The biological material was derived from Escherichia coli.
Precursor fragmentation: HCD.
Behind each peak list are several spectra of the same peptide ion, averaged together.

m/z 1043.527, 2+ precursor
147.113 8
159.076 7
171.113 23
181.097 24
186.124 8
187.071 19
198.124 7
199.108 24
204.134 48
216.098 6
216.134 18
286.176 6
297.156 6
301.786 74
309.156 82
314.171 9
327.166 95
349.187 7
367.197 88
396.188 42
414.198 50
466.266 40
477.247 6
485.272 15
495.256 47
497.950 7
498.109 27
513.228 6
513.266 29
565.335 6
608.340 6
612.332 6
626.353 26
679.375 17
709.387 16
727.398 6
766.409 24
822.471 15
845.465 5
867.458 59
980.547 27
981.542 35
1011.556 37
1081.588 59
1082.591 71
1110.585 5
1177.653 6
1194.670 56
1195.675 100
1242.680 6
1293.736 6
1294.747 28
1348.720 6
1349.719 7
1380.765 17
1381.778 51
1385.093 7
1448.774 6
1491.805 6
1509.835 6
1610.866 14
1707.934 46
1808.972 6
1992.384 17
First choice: DAIPT(ph)QSVLTITSNVVYGK (prob. 0.98)
Chemical formula: C89H149N22O33P
Backbone bonds with an ion: 14 of 18
From protein: Formate acetyltransferase 1 (pflB, P09373)
Position in protein: 597-615
Organism: Escherichia coli
Order not shown by the fragments: D1-A2, I3-Q6
Peak annotations: y1 at 147.113, a2 at 159.076, y2-H2O at 186.124, b2 at 187.071, y2 at 204.134, y3-H2O at 349.187, y3 at 367.197, y4 at 466.266, y5 at 565.335, y6 at 679.375, y7 at 766.409, y8 at 867.458, y9 at 980.547, y10 at 1081.588, y10 iso1 at 1082.591, y11-NH3 at 1177.653, y11 at 1194.670, y12 at 1293.736, y13 at 1380.765, y14-NH3 at 1491.805